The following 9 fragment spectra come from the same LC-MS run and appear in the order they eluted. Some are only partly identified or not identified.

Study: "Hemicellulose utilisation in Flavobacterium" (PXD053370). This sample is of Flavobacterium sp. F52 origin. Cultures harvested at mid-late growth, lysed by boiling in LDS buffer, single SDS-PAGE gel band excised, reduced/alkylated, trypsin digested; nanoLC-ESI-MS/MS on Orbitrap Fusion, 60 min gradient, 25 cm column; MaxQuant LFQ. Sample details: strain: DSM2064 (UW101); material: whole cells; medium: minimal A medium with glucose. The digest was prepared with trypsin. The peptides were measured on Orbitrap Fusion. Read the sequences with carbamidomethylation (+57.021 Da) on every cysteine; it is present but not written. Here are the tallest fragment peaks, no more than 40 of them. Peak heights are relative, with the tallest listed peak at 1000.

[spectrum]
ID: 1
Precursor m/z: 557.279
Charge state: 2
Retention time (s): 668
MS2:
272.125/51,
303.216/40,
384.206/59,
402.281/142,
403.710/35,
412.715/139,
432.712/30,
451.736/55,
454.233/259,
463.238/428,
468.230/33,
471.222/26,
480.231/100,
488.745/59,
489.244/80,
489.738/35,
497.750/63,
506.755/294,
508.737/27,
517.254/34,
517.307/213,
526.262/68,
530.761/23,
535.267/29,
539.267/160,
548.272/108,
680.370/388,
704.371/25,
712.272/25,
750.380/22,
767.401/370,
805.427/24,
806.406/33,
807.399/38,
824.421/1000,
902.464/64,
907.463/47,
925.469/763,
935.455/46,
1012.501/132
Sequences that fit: {"TSTGSYDVKR": 0.99}
Order not shown by the fragments: K9-R10
Marked peaks: 824.421 = y(7); 925.469 = y(8); 463.238 = y(8)^2+; 680.370 = y(5); 767.401 = y(6); 506.755 = y(9)^2+; 454.233 = y(8)-H2O^2+; 517.307 = y(4); 402.281 = y(3); 412.715 = y(7)^2+; 1012.501 = y(9); 548.272 = precursor-H2O^2+; 497.750 = y(9)-H2O^2+; 384.206 = y(6)^2+; 272.125 = b(3)-H2O; 907.463 = y(8)-H2O; 303.216 = y(2); 807.399 = y(7)-NH3; 403.710 = y(7)-H2O^2+; 806.406 = y(7)-H2O; 712.272 = b(7); 750.380 = y(6)-NH3

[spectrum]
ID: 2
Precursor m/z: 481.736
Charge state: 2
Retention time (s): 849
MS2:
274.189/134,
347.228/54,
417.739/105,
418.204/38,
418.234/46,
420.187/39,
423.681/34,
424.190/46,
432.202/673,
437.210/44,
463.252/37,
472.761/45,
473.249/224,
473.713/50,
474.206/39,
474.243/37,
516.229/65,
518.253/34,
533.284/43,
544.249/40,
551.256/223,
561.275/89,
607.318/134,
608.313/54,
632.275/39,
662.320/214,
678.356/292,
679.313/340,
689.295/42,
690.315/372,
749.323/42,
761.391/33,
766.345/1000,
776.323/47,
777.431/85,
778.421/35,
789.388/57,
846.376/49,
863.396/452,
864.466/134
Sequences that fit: {"VPSQNFDR": 0.99}
Order not shown by the fragments: F6-R8
Marked peaks: 766.345 = y(6); 432.202 = y(7)^2+; 863.396 = y(7); 679.313 = y(5); 551.256 = y(4); 846.376 = y(7)-NH3; 437.210 = y(3); 749.323 = y(6)-NH3; 420.187 = y(3)-NH3

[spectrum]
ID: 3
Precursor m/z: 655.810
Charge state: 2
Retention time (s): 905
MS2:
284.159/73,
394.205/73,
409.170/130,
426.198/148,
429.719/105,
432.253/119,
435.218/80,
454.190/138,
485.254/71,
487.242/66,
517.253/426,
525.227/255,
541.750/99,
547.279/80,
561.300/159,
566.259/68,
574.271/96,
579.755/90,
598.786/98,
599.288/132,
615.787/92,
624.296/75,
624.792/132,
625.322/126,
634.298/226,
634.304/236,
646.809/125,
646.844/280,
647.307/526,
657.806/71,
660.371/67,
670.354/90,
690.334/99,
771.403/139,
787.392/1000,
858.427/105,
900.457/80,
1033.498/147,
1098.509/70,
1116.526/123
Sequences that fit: {"YNPEM[Oxidation]LDKER": 0.90}
Order not shown by the fragments: P3-M5, K8-R10
Marked peaks: 517.253 = y(8)^2+; 1033.498 = y(8); 646.809 = precursor-H2O^2+; 432.253 = y(3); 574.271 = y(9)^2+; 547.279 = y(4); 485.254 = y(8)-CH4SO^2+; 660.371 = y(5)

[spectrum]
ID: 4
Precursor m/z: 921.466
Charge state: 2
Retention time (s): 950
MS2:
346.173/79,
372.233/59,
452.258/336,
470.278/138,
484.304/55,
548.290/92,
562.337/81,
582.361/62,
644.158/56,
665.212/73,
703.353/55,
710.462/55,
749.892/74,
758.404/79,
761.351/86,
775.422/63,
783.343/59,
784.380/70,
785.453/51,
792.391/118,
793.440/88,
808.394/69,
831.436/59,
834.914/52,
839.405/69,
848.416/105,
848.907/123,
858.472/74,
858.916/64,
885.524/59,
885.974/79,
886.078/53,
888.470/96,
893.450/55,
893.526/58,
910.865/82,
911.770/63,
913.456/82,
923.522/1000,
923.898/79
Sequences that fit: {"YYQEEIKKDQEQIK": 0.60, "other": 0.40}
Marked peaks: 848.416 = b(13)^2+; 888.470 = y(7); 758.404 = y(12)^2+; 749.892 = y(12)-NH3^2+; 839.405 = b(13)-H2O^2+; 831.436 = y(13)-NH3^2+

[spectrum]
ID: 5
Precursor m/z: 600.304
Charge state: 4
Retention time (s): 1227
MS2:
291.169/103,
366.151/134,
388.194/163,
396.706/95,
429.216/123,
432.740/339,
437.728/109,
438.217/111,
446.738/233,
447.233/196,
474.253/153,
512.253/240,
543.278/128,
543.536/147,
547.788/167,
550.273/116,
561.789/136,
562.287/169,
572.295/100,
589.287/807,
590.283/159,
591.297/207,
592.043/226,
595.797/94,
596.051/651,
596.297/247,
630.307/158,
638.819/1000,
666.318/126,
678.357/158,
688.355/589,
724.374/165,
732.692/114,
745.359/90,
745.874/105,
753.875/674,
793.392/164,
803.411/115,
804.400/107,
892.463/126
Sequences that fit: {"NNHLADKVMVVGNVDNHHLSGK": 0.90}
Order not shown by the fragments: N1-H3, L4-A5, D6-K7, G12-D15, H17-L19, S20-K22
Marked peaks: 638.819 = y(12)^2+; 589.287 = y(11)^2+; 753.875 = y(14)^2+; 596.051 = precursor-NH3^4+; 688.355 = y(13)^2+; 596.297 = precursor-NH3^4+ isotope; 512.253 = b(9)^2+; 446.738 = b(8)^2+; 562.287 = b(10)^2+ isotope; 793.392 = b(7); 388.194 = b(7)-H2O^2+; 630.307 = y(12)-NH3^2+; 678.357 = y(6); 561.789 = b(10)^2+; 366.151 = b(3); 892.463 = b(8); 550.273 = b(5); 803.411 = y(15)^2+; 438.217 = b(8)-NH3^2+; 437.728 = b(8)-H2O^2+; 291.169 = y(3); 396.706 = y(7)^2+; 595.797 = precursor-H2O^4+; 745.359 = y(14)-NH3^2+

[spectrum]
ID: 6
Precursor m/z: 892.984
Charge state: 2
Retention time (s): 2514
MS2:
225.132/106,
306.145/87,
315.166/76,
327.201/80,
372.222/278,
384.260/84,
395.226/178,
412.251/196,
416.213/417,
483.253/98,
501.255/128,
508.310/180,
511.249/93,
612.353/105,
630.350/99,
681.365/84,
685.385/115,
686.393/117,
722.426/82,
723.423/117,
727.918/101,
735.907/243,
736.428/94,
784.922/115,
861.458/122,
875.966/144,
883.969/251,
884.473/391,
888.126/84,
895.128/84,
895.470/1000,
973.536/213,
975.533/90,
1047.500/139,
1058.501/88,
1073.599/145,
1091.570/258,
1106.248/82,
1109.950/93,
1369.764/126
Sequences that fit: {"QLGLLNVDFGNIEPQK": 0.60, "other": 0.40}
Marked peaks: 884.473 = precursor-NH3^2+; 372.222 = y(3); 883.969 = precursor-H2O^2+; 412.251 = b(4); 508.310 = b(5)-NH3; 395.226 = b(4)-NH3; 1047.500 = y(9); 483.253 = y(4)-H2O; 384.260 = a(4); 327.201 = int. LNV

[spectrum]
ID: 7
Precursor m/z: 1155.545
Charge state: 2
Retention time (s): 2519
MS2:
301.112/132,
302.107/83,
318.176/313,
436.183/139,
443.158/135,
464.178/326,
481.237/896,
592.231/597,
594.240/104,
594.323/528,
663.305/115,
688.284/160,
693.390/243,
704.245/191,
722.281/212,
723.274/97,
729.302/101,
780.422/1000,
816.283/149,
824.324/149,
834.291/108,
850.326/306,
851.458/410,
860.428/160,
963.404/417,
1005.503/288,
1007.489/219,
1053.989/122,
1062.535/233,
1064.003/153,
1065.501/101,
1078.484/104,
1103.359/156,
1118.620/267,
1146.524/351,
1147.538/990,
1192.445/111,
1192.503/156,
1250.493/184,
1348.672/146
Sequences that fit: {"DANYQEEINDGPLASVLYGNK": 0.99}
Order not shown by the fragments: D1-N3, N9-D10, G11-L13, G19-K21
Marked peaks: 780.422 = y(7); 481.237 = y(4); 592.231 = b(5); 594.323 = y(5); 963.404 = b(8); 851.458 = y(8); 1146.524 = precursor-H2O^2+; 464.178 = b(4); 318.176 = y(3); 850.326 = b(7); 1005.503 = y(18)^2+; 1118.620 = y(11); 693.390 = y(6); 704.245 = b(6)-NH3; 436.183 = a(4); 301.112 = b(3); 1053.989 = y(19)-NH3^2+

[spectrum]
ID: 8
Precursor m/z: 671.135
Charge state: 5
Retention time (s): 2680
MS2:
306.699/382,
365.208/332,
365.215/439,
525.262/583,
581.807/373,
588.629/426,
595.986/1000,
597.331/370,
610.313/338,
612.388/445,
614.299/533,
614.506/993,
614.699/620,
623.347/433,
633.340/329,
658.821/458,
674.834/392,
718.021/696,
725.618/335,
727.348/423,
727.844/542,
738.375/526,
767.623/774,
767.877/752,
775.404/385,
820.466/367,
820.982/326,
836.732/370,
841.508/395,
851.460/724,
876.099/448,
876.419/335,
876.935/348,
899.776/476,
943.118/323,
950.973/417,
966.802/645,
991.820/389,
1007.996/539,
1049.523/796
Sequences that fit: {"TALPAAMAVEVFHNFSLVHDDIMDDAPLRR": 0.60, "other": 0.40}
Marked peaks: 767.877 = y(13)-H2O^2+; 966.802 = y(25)^3+; 727.844 = y(12)^2+ isotope; 658.821 = y(11)^2+; 612.388 = y(5); 365.215 = b(4)-H2O; 727.348 = y(12)^2+; 306.699 = y(5)^2+; 876.935 = y(15)^2+; 943.118 = y(24)^3+

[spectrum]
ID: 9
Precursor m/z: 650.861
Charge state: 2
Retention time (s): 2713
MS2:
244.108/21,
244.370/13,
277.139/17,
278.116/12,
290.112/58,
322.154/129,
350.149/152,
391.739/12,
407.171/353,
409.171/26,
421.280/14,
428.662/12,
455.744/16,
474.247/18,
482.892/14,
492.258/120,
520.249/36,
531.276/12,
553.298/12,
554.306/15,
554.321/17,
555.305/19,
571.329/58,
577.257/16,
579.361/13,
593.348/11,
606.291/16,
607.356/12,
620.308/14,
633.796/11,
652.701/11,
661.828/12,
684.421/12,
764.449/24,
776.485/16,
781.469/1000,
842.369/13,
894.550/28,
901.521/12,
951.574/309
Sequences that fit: {"YWGIPLPIWR": 0.99}
Order not shown by the fragments: Y1-W2, P7-R10
Marked peaks: 781.469 = y(6); 407.171 = b(3); 951.574 = y(8); 350.149 = b(2); 322.154 = a(2); 492.258 = a(4); 571.329 = y(4); 520.249 = b(4); 894.550 = y(7); 764.449 = y(6)-NH3; 244.108 = int. WG; 554.306 = y(4)-NH3; 421.280 = int. IPLP; 607.356 = int. PLPIW; 684.421 = y(5)